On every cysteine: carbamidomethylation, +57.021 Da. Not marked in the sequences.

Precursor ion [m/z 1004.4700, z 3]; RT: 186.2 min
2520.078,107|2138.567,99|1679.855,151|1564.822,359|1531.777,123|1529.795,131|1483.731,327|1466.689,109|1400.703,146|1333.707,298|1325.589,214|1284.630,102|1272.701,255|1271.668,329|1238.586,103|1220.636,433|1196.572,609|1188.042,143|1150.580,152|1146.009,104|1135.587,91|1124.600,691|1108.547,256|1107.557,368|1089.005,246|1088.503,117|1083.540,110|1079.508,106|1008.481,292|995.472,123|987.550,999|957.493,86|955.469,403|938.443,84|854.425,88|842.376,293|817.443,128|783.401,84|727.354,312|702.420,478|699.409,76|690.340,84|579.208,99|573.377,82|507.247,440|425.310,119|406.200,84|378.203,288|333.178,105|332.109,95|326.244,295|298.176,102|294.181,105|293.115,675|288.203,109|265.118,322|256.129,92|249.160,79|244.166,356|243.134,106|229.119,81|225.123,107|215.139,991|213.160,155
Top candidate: TLYELTNGEDTEDEEFHGLDEATLLR isolated at M+1
Assignment confidence: 60%
Alternatives: TLYELTN[+0.9840]GEDTEDEEFHGLDEATLLR [30%]
Protein: Vacuolar protein-sorting-associated protein 25 (VPS25, Q9BRG1)
Residues: 126-151
Assignments under the best match:
288.203	y2
573.377	y5
702.420	y6
817.443	y7
987.550	y9
1124.600	y10
1271.668	y11
1400.703	y12
995.472	y17²⁺
1088.503	y19²⁺
215.139	b2
378.203	b3
507.247	b4
406.200	int LYE
1089.005	y19²⁺ iso1

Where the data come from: Origin (species): Homo sapiens. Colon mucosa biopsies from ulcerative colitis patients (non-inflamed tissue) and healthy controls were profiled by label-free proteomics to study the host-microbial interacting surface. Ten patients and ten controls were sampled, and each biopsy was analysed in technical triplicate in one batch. The sample: material: colon mucosa biopsy (sigmoid); clinical group: ulcerative colitis (non-inflamed tissue); method: nanoLC C18, Q Exactive Plus, positive DDA, label-free. Fragmentation technique: HCD.